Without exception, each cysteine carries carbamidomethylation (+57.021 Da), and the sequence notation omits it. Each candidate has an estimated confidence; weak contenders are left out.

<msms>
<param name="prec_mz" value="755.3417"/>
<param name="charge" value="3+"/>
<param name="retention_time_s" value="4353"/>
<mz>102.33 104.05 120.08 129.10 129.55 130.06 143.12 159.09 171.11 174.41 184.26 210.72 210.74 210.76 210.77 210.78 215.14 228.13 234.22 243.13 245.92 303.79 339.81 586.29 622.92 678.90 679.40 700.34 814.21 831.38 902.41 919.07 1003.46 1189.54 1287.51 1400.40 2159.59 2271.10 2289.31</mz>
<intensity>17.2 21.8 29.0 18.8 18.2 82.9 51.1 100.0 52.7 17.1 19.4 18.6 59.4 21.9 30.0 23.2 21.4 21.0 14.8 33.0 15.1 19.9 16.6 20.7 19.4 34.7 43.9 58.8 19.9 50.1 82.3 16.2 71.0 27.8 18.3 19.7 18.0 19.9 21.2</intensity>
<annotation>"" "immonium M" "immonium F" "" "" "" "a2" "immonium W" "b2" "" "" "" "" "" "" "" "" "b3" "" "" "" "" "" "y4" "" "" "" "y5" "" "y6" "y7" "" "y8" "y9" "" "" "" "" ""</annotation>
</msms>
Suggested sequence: AVGIDNESGMTWTAMNTYFR (90%)
Modifications: none
Backbone bonds with an ion: 8 of 19
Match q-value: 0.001
Source protein: Cytolysin tenebrosin-B (P30834)
Residues: 69-88
Observed mass: 2263.003 Da

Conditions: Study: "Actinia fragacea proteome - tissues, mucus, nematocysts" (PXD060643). Sample from Actinia fragacea. Recorded for this sample: extract: SDT buffer protein extract, trypsin digest. Digestion protease: trypsin. Acquisition: HCD on Q Exactive HF.